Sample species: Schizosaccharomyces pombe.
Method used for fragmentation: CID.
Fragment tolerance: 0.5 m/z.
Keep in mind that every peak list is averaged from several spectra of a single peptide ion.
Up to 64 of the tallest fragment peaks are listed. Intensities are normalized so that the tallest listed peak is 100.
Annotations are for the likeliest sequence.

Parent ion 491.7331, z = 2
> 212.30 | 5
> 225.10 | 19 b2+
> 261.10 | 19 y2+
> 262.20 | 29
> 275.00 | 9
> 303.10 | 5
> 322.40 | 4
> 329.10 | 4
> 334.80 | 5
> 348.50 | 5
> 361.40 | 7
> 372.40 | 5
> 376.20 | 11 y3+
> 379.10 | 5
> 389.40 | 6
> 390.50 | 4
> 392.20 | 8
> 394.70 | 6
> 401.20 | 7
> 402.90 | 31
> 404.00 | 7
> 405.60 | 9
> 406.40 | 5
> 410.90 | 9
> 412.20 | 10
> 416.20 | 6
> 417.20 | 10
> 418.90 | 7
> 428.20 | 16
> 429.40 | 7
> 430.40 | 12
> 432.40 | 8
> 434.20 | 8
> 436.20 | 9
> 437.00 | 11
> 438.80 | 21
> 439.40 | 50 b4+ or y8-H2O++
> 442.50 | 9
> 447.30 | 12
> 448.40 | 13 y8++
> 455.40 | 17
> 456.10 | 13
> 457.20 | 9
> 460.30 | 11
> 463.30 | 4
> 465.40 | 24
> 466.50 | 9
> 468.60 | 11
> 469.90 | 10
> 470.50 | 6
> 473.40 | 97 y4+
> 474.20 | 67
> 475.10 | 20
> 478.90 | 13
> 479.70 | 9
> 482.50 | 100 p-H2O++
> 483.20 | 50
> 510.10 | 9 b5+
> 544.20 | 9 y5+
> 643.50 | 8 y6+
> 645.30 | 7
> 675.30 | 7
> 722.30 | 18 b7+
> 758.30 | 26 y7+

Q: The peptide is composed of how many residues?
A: 9 residues.

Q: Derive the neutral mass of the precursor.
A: First m/z − 1.00728, then × 2: 981.452 Da.

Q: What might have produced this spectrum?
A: SHDVAPDNK (secure, 99%)

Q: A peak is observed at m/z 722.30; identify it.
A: Assignment for m/z 722.30: b7+, i.e. the first 7 residues (SHDVAPD), charge 1+.

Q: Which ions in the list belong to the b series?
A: b2, b5 and b7.